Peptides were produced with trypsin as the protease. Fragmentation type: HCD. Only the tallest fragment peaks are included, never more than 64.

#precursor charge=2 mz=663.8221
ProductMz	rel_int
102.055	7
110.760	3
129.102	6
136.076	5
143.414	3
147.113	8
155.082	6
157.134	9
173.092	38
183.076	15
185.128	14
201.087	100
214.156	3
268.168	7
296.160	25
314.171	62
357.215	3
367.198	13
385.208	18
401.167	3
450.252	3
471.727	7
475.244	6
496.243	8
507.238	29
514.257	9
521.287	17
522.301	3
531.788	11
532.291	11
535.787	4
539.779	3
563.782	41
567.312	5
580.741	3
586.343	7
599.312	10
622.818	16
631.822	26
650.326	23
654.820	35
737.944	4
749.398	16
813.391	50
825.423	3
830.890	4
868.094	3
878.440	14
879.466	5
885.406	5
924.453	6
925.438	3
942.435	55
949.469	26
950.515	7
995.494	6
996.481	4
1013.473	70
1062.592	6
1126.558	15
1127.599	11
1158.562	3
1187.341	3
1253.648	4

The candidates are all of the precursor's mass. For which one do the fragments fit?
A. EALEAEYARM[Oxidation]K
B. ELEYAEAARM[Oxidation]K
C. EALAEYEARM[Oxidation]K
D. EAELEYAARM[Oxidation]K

EALAEYEARM[Oxidation]K, choice C.

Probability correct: 99%
Fragment annotation: 102.055 is a1; 129.102 is y1-H2O; 136.076 is imm. Y; 147.113 is y1; 157.134 is internal-AL-CO; 173.092 is a2; 183.076 is b2-H2O; 185.128 is internal-AL; 201.087 is b2; 296.160 is b3-H2O; 314.171 is b3; 357.215 is a4; 367.198 is b4-H2O; 385.208 is b4; 450.252 is y3; 471.727 is y7^2; 475.244 is y8-CH4SO^2; 496.243 is b5-H2O; 507.238 is y8^2; 514.257 is b5; 521.287 is y4; 563.782 is y9^2; 631.822 is prec-CH4SO^2; 650.326 is y5; 654.820 is prec-H2O^2; 749.398 is y6-CH4SO; 813.391 is y6; 878.440 is y7-CH4SO; 942.435 is y7; 949.469 is y8-CH4SO; 1013.473 is y8; 1126.558 is y9